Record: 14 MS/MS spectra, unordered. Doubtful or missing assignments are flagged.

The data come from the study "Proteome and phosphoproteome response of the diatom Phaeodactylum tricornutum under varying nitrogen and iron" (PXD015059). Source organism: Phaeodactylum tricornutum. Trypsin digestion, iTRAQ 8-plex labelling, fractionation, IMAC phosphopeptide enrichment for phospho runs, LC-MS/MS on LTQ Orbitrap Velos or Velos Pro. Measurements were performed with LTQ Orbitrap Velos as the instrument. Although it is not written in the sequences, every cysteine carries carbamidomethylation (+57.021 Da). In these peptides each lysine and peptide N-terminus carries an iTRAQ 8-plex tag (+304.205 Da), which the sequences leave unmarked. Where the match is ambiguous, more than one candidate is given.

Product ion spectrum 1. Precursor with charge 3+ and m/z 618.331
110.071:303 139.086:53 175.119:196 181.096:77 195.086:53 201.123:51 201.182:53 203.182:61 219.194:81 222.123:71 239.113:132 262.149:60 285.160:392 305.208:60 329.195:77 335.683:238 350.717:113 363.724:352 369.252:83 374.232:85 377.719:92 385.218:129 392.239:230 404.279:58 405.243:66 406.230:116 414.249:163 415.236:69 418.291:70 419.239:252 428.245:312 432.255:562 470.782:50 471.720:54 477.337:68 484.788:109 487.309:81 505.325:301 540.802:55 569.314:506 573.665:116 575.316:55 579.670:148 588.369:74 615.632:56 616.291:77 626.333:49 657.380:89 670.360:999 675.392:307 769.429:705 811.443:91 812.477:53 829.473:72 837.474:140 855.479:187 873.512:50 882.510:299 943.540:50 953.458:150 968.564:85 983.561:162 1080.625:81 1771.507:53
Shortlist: {"SLTS(ph)PTLVTHGISR": "90%", "SLT(ph)SPTLVTHGISR": "5%"}
The peaks do not settle the modification site.
Peak identities, assuming the first: 110.07 -> H immonium, 175.12 -> y1, 195.09 -> int. HG, 201.12 -> int. VT, 239.11 -> int. TH, 262.15 -> y2, 285.16 -> y5(2+), 305.21 -> whole tag, 335.68 -> y6(2+), 385.22 -> y7(2+), 392.24 -> b1, 414.25 -> y4-H2O, 432.26 -> y4, 477.34 -> a2, 487.31 -> b2-H2O, 505.33 -> b2, 540.80 -> y10(2+), 569.31 -> y5, 575.32 -> y11-H3PO4(2+), 588.37 -> b3-H2O, 670.36 -> y6, 675.39 -> b4-H3PO4, 769.43 -> y7, 882.51 -> y8, 953.46 -> b6-H2O, 983.56 -> y9, 1080.63 -> y10

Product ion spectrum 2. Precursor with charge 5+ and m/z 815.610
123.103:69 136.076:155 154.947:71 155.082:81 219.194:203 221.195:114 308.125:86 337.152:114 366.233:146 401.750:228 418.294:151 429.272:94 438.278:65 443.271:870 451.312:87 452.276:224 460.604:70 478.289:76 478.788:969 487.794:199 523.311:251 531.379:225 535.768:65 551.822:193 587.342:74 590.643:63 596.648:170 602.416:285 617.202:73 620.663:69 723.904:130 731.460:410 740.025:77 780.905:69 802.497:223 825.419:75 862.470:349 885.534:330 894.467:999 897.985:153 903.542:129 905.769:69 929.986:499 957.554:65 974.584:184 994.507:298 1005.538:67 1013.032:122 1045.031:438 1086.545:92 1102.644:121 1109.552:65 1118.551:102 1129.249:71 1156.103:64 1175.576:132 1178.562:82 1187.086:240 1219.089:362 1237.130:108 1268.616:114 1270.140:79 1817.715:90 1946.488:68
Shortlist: {"LLAEATAAGAGSGYVSNM(ox)TEAPEDSKEEAM(ox)K with an M+1 precursor": "95%"}
Peak identities: 136.08 -> Y immonium, 308.13 -> int. SGY, 418.29 -> b1, 451.31 -> y1, 531.38 -> b2, 596.65 -> y10(3+), 602.42 -> b3, 723.90 -> y7(2+), 731.46 -> b4, 802.50 -> b5, 862.47 -> y10-CH4SO(2+), 885.53 -> b6-H2O, 894.47 -> y10(2+), 897.99 -> y11-CH4SO(2+), 903.54 -> b6, 929.99 -> y11(2+), 974.58 -> b7, 994.51 -> y12(2+), 1013.03 -> y13-CH4SO(2+), 1045.03 -> y13(2+), 1086.55 -> y14-CH4SO(2+), 1102.64 -> b9, 1109.55 -> y14-H2O(2+), 1118.55 -> y14(2+), 1175.58 -> y15(2+), 1187.09 -> y16-CH4SO(2+), 1219.09 -> y16(2+), 1268.62 -> y17(2+)

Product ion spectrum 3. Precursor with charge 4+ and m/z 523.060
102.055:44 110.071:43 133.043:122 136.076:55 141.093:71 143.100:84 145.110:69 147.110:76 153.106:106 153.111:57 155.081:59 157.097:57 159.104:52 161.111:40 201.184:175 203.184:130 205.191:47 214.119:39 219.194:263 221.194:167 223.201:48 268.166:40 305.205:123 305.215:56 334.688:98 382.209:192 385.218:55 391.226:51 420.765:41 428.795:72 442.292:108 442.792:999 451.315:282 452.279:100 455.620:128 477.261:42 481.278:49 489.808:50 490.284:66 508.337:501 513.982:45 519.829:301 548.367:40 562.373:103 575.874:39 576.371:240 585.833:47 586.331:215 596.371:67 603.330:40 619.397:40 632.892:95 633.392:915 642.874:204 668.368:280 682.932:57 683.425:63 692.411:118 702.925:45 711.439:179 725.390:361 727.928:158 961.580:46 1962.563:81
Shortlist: {"FKPGINVGCGK": "99%"}
Peak identities: 133.04 -> C(cam) immonium, 155.08 -> int. PG, 157.10 -> int. VG, 214.12 -> int. NV, 268.17 -> int. PGI, 305.22 -> whole tag, 334.69 -> y3(2+), 382.21 -> int. PGIN, 442.79 -> b2(2+), 451.32 -> y1, 452.28 -> b1, 481.28 -> int. PGINV, 508.34 -> y2, 519.83 -> b4(2+), 576.37 -> b5(2+), 603.33 -> y9(2+), 633.39 -> b6(2+), 668.37 -> y3, 682.93 -> b7(2+), 683.43 -> b7(2+) M+1, 702.93 -> b8-NH3(2+), 711.44 -> b8(2+), 725.39 -> y4

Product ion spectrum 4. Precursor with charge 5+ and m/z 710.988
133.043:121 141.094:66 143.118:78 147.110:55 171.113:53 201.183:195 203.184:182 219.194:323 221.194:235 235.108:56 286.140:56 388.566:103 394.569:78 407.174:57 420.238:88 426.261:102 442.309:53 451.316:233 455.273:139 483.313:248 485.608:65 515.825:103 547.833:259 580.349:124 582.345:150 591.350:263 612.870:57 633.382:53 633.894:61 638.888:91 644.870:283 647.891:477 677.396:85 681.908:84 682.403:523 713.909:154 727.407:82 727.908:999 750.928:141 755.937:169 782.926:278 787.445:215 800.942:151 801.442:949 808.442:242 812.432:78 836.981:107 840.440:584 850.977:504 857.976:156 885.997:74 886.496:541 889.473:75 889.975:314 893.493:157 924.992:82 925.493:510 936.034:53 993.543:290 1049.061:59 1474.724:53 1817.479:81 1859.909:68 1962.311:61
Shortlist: {"DIKESLCFVAVDFEEEM(ox)KK with an M+1 precursor": "99%"}
Peak identities: 133.04 -> C(cam) immonium, 143.12 -> int. VA-CO, 171.11 -> int. VA, 286.14 -> int. AVD, 407.17 -> int. CFV, 420.24 -> b1, 442.31 -> y2(2+), 451.32 -> y1, 483.31 -> b3(2+), 515.83 -> y3(2+), 547.83 -> b4(2+), 580.35 -> y4(2+), 582.35 -> b5-H2O(2+), 591.35 -> b5(2+), 612.87 -> y5-CH4SO(2+), 638.89 -> b6-H2O(2+), 644.87 -> y5(2+), 647.89 -> b6(2+), 727.91 -> b7(2+), 750.93 -> y7-CH4SO(2+), 782.93 -> y7(2+), 801.44 -> b8(2+), 808.44 -> y8-CH4SO(2+), 840.44 -> y8(2+), 850.98 -> b9(2+), 857.98 -> y9-CH4SO(2+), 886.50 -> b10(2+), 889.98 -> y9(2+), 893.49 -> y10-CH4SO(2+), 925.49 -> y10(2+), 936.03 -> b11(2+), 993.54 -> b12(2+)

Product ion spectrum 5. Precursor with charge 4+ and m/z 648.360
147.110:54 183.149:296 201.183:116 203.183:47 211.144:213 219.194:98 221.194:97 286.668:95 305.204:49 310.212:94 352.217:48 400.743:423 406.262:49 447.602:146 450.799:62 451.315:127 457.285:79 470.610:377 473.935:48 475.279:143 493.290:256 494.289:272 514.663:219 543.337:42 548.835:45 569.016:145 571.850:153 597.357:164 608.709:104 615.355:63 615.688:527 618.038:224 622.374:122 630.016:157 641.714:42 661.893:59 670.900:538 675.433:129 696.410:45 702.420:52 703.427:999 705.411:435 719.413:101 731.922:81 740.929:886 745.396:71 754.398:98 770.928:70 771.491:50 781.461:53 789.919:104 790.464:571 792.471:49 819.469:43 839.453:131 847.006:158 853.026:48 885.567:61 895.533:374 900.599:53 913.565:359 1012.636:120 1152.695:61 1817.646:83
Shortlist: {"TSPLPIVAS(ph)PTGANPRPVK": "90%"}
Peak identities: 183.15 -> int. PL-CO, 211.14 -> int. PL, 310.21 -> int. PIV, 406.26 -> b1, 447.60 -> y10(3+), 450.80 -> y5(2+), 451.32 -> y1, 475.28 -> b2-H2O, 493.29 -> b2, 543.34 -> y7(2+), 571.85 -> y8(2+), 622.37 -> y9(2+), 630.02 -> y15(3+), 661.89 -> y10-H2O(2+), 670.90 -> y10(2+), 675.43 -> a4, 703.43 -> b4, 705.41 -> y11-H3PO4(2+), 740.93 -> y12-H3PO4(2+), 745.40 -> y11-H2O(2+), 754.40 -> y11(2+), 789.92 -> y12(2+), 790.46 -> y13-H3PO4(2+), 839.45 -> y13(2+), 847.01 -> y14-H3PO4(2+), 885.57 -> a6, 900.60 -> y5, 913.57 -> b6, 1012.64 -> b7, 1152.70 -> b9-H3PO4

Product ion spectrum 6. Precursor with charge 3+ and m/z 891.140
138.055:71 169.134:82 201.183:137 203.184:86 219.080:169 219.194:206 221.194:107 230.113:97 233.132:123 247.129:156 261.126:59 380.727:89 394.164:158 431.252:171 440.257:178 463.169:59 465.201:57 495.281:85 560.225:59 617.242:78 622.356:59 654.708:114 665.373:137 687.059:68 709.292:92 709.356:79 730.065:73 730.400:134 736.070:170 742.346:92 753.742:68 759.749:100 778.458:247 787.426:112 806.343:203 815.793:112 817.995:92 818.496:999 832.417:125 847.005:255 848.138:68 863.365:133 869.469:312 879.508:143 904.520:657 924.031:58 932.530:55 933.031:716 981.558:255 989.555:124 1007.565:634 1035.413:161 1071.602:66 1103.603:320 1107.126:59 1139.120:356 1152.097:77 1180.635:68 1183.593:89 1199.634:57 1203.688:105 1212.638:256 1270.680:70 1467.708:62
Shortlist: {"TTGTITQPVKGDGPPM(ox)AM(ox)ID with an M+1 precursor": "80%", "TTGTITQPVKGDGPP(ox)MAM(ox)ID with an M+1 precursor": "20%"}
The peaks do not settle the modification site.
Peak identities, assuming the first: 219.08 -> int. M(ox)A, 230.11 -> int. TQ, 233.13 -> int. M(ox)I-CO, 247.13 -> y2, 261.13 -> int. M(ox)I, 394.16 -> y3, 463.17 -> int. PM(ox)AM(ox), 465.20 -> y4, 560.23 -> int. PPM(ox)AM(ox), 665.37 -> b4, 709.29 -> y6, 742.35 -> y7-CH4SO, 778.46 -> b5, 806.34 -> y7, 818.50 -> b10(2+), 832.42 -> y13(2+), 847.01 -> b11(2+), 863.37 -> y8, 869.47 -> precursor-CH4SO(3+), 879.51 -> b6, 904.52 -> b12(2+), 924.03 -> b13-H2O(2+), 933.03 -> b13(2+), 981.56 -> b14(2+), 989.56 -> b7-H2O, 1007.57 -> b7, 1035.41 -> y10, 1103.60 -> b16(2+), 1139.12 -> b17(2+), 1203.69 -> b9, 1212.64 -> b18(2+), 1467.71 -> y11

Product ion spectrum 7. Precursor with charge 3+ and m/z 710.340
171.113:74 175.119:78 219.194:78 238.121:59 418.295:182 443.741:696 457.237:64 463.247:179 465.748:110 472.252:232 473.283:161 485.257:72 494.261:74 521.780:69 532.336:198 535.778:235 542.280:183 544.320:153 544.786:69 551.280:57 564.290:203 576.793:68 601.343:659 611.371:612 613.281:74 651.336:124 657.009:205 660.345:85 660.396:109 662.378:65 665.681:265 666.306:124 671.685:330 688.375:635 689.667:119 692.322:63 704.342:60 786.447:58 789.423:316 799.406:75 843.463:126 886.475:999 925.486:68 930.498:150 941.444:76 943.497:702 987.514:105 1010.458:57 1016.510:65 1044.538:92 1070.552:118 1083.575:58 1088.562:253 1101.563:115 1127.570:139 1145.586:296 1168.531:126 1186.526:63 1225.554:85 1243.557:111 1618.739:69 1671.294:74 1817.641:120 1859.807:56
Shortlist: {"LNQS(ph)GGSGTGPTSGANALR": "90%"}
Peak identities: 175.12 -> y1, 418.30 -> b1, 443.74 -> y9(2+), 463.25 -> y10-H2O(2+), 472.25 -> y10(2+), 473.28 -> y4, 532.34 -> b2, 542.28 -> y12-H2O(2+), 544.32 -> y5, 551.28 -> y12(2+), 601.34 -> y6, 660.40 -> b3, 688.38 -> y7, 704.34 -> precursor-H2O(3+), 786.45 -> b5-H3PO4, 789.42 -> y8, 843.46 -> b6-H3PO4, 886.48 -> y9, 925.49 -> y10-H2O, 930.50 -> b7-H3PO4, 941.44 -> b6, 943.50 -> y10, 987.51 -> b8-H3PO4, 1010.46 -> b7-H2O, 1044.54 -> y11, 1088.56 -> b9-H3PO4, 1101.56 -> y12, 1145.59 -> b10-H3PO4, 1168.53 -> b9-H2O, 1186.53 -> b9, 1225.55 -> b10-H2O, 1243.56 -> b10

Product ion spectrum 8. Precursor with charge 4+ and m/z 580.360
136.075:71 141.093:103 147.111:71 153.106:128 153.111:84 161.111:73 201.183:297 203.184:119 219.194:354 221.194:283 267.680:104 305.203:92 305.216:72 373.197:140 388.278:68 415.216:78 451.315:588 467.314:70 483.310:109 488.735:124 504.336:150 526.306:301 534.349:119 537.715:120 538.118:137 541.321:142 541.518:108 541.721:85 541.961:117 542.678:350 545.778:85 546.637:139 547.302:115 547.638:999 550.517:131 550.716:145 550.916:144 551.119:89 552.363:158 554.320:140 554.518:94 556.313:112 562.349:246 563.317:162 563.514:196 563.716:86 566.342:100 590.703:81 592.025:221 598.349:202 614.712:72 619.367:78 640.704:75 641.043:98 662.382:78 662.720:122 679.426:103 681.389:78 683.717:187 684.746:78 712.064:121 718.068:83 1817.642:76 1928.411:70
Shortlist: none found

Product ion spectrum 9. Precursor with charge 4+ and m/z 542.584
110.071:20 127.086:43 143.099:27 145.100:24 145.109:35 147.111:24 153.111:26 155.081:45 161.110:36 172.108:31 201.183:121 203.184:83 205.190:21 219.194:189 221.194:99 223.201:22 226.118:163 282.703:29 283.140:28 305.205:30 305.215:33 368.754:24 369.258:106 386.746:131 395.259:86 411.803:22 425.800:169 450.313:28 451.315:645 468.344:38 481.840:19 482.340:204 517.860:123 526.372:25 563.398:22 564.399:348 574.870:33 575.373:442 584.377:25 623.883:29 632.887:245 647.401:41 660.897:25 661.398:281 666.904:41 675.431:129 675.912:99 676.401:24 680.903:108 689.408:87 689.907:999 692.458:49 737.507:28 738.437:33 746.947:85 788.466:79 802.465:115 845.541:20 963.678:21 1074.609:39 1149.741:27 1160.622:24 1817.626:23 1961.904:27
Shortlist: {"KLLADN(deam)GGPQIK": "90%"}
Peak identities: 127.09 -> int. GP-CO, 155.08 -> int. GP, 226.12 -> int. PQ, 282.70 -> y2(2+), 283.14 -> int. GPQ, 305.22 -> whole tag, 369.26 -> b1(2+), 386.75 -> y4-NH3(2+), 395.26 -> y4(2+), 425.80 -> b2(2+), 451.32 -> y1, 482.34 -> b3(2+), 517.86 -> b4(2+), 564.40 -> y2, 575.37 -> b5(2+), 623.88 -> b6-H2O(2+), 632.89 -> b6(2+), 661.40 -> b7(2+), 675.43 -> y3-NH3, 680.90 -> b8-H2O(2+), 689.91 -> b8(2+), 692.46 -> y3, 737.51 -> b1, 738.44 -> b9(2+), 802.47 -> b10(2+), 963.68 -> b3, 1149.74 -> b5

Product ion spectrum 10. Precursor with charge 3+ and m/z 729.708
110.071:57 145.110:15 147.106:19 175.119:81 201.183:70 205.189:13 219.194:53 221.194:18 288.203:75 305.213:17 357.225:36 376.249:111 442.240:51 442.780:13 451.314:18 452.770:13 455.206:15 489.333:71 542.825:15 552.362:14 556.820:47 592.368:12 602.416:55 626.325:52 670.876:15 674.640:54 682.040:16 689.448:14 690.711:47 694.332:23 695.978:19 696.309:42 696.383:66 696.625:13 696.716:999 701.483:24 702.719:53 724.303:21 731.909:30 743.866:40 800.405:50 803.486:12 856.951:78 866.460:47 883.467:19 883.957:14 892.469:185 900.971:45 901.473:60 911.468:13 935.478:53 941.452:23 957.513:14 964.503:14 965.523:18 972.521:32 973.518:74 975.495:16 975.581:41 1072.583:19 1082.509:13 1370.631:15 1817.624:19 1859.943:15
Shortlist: no confident match

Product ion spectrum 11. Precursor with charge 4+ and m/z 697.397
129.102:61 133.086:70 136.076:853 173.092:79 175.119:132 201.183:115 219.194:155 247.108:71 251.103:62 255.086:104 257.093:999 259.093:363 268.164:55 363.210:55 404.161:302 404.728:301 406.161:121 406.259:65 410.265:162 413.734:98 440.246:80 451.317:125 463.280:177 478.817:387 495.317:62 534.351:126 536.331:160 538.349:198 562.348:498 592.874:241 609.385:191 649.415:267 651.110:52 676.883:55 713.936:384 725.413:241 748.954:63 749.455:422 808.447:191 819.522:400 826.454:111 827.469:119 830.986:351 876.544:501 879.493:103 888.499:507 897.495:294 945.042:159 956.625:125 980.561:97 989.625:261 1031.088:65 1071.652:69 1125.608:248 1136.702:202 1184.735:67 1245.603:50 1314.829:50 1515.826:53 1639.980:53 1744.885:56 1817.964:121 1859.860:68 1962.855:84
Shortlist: {"TGVYTALDYAEIIDHLVKR with an M+1 precursor": "99%"}
Peak identities: 136.08 -> Y immonium, 173.09 -> int. TA, 175.12 -> y1, 406.26 -> b1, 463.28 -> b2, 478.82 -> y5(2+), 534.35 -> a3, 536.33 -> y6(2+), 562.35 -> b3, 592.87 -> y7(2+), 649.42 -> y8(2+), 713.94 -> y9(2+), 725.41 -> b4, 749.46 -> y10(2+), 808.45 -> b5-H2O, 826.45 -> b5, 827.47 -> b5 M+1, 830.99 -> y11(2+), 879.49 -> b6-H2O, 888.50 -> y12(2+), 897.50 -> b6, 945.04 -> y13(2+), 956.63 -> y5, 980.56 -> y14(2+), 1031.09 -> y15(2+), 1071.65 -> y6, 1125.61 -> b8, 1184.74 -> y7

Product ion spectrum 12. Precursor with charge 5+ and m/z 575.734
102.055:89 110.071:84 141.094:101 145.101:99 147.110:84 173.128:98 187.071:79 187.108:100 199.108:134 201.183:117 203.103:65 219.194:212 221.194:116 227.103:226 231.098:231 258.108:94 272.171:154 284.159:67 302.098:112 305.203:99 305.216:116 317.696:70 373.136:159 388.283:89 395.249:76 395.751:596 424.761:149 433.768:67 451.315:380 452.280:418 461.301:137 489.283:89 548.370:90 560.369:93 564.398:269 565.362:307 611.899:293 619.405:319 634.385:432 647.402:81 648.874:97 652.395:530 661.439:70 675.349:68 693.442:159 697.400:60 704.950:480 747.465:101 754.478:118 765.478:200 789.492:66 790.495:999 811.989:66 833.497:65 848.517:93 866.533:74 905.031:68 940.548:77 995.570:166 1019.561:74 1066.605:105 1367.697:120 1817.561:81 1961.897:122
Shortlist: {"FLSITEAGEDVSVKPEIK": "99%"}
Peak identities: 102.06 -> E immonium, 187.07 -> int. GE, 187.11 -> int. VS, 199.11 -> int. PE-CO, 203.10 -> int. TE-CO, 227.10 -> int. PE, 231.10 -> int. TE, 258.11 -> int. EAG, 302.10 -> int. GED, 305.22 -> whole tag, 373.14 -> int. AGED, 395.75 -> y4(2+), 451.32 -> y1, 452.28 -> b1, 564.40 -> y2, 565.36 -> b2, 611.90 -> y5(2+), 619.41 -> int. SVK, 634.39 -> b3-H2O, 652.40 -> b3, 661.44 -> y6(2+), 693.44 -> y3, 704.95 -> y7(2+), 747.47 -> b4-H2O, 754.48 -> y8(2+), 765.48 -> b4, 790.50 -> y4, 811.99 -> y9(2+), 848.52 -> b5-H2O, 866.53 -> b5, 905.03 -> y11(2+), 940.55 -> y12(2+), 995.57 -> b6, 1066.61 -> b7, 1367.70 -> b10

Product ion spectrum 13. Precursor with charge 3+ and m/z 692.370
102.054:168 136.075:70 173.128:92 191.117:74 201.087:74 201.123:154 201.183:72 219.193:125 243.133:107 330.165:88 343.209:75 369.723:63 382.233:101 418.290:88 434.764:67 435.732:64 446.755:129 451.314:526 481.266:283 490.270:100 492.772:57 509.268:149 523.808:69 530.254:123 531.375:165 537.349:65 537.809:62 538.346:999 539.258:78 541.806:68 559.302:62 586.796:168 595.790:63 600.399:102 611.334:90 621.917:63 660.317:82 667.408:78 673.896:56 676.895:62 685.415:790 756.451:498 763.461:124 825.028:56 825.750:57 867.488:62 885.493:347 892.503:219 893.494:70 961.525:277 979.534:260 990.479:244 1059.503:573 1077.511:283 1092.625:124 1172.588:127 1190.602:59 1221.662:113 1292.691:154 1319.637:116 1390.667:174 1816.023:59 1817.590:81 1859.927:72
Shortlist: {"LLS(ph)YESLEAFSK": "99%"}
Peak identities: 102.05 -> E immonium, 136.08 -> Y immonium, 173.13 -> int. SL-CO, 201.09 -> int. EA, 201.12 -> int. SL, 243.13 -> int. LE, 330.17 -> int. ESL, 343.21 -> y3(2+), 369.72 -> y4-H2O(2+), 418.29 -> b1, 451.31 -> y1, 531.38 -> b2, 538.35 -> y2, 600.40 -> b3-H3PO4, 667.41 -> y3-H2O, 685.42 -> y3, 756.45 -> y4, 763.46 -> b4-H3PO4, 867.49 -> y5-H2O, 885.49 -> y5, 892.50 -> b5-H3PO4, 893.49 -> b5-H3PO4 M+1, 979.53 -> b6-H3PO4, 990.48 -> b5, 1059.50 -> b6-H2O, 1077.51 -> b6, 1092.63 -> b7-H3PO4, 1172.59 -> b7-H2O, 1190.60 -> b7, 1221.66 -> b8-H3PO4, 1292.69 -> b9-H3PO4, 1319.64 -> b8, 1390.67 -> b9

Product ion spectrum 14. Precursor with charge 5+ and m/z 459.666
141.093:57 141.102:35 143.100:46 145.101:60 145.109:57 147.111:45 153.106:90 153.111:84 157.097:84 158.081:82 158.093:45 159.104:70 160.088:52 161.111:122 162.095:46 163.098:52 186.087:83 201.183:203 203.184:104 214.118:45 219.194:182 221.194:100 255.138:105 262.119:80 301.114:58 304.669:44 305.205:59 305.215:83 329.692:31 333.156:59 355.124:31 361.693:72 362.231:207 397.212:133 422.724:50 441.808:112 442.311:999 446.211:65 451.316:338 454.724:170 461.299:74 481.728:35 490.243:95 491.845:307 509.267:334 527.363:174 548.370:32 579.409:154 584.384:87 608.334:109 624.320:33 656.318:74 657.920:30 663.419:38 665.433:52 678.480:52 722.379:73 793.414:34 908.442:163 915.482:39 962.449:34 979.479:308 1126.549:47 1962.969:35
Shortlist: {"GM(ox)VNADAFNAVKK with an M+1 precursor": "99%"}
Peak identities: 158.09 -> int. NA-CO, 186.09 -> int. NA, 214.12 -> int. VN, 262.12 -> int. FN, 301.11 -> int. NAD, 305.22 -> whole tag, 333.16 -> int. AFN, 362.23 -> b1, 442.31 -> y2(2+), 451.32 -> y1, 491.85 -> y3(2+), 509.27 -> b2, 527.36 -> y4(2+), 584.38 -> y5(2+), 608.33 -> b3, 657.92 -> y6(2+), 722.38 -> b4, 793.41 -> b5, 908.44 -> b6, 915.48 -> b7-CH4SO, 962.45 -> b7-NH3, 979.48 -> b7, 1126.55 -> b8